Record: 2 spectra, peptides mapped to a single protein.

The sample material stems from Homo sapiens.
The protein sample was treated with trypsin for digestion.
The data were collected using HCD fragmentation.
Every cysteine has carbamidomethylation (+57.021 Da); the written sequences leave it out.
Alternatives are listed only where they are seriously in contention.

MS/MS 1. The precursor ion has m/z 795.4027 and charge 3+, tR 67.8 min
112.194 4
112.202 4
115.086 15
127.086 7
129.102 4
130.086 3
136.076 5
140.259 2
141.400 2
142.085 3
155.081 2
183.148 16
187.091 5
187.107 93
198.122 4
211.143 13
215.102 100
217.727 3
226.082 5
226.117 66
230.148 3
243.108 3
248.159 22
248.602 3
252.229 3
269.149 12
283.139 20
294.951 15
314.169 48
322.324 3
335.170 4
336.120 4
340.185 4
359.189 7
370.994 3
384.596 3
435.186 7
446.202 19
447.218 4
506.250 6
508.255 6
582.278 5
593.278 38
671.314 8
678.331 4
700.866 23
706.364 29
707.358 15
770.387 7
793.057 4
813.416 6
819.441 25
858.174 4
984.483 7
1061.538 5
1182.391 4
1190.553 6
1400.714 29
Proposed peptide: DVVYGPQPQPLENQLLSEETK (confident, 99%)
Matched peaks: internal GP-CO at 127.086; y1-H2O at 129.102; y1-NH3 at 130.086; immonium Y at 136.076; internal GP at 155.081; internal PL-CO at 183.148; a2 at 187.107; internal PQ-CO at 198.122; internal PL at 211.143; b2 at 215.102; internal PQ at 226.117; y2-H2O at 230.148; internal NQ at 243.108; y2 at 248.159; internal GPQ at 283.139; b3 at 314.169; internal PLE at 340.185; y3-H2O at 359.189; internal YGPQ at 446.202; y4 at 506.250; y5 at 593.278; y12^2+ at 700.866; y6 at 706.364; y14^2+ at 813.416; y7 at 819.441; b9 at 984.483; y9 at 1061.538; y12 at 1400.714

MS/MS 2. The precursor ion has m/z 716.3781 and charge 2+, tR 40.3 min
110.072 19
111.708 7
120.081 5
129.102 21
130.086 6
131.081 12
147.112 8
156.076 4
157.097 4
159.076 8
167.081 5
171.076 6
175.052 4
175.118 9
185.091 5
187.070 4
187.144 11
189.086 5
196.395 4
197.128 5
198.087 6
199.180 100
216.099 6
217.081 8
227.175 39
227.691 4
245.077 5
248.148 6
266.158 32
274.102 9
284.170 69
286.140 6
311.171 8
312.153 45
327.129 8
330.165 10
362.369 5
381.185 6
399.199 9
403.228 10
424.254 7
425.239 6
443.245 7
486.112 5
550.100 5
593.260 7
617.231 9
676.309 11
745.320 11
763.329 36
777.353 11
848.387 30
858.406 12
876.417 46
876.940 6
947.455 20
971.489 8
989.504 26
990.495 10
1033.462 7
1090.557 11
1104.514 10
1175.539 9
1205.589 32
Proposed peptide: ILN(deam)TILSNYDHK (confident, 98%)
Matched peaks: immonium H at 110.072; y1-H2O at 129.102; y1-NH3 at 130.086; y1 at 147.112; internal N(deam)T-CO at 189.086; a2 at 199.180; internal N(deam)T at 217.081; b2 at 227.175; y2-H2O at 266.158; y2 at 284.170; internal LN(deam)T-H2O at 312.153; internal LN(deam)T at 330.165; y3-H2O at 381.185; y3 at 399.199; b4-H2O at 425.239; b4 at 443.245; y5 at 676.309; y6-H2O at 745.320; y6 at 763.329; y7-H2O at 858.406; y7 at 876.417; y8-H2O at 971.489; y8 at 989.504; y9 at 1090.557; y10 at 1205.589

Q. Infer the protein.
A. Gamma-aminobutyric acid receptor subunit epsilon (GABRE, P78334).

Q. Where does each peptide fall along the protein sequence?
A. DVVYGPQPQPLENQLLSEETK (35-55), ILNTILSNYDHK (74-85).

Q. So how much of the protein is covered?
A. They account for 33 of the protein's 506 residues (7%).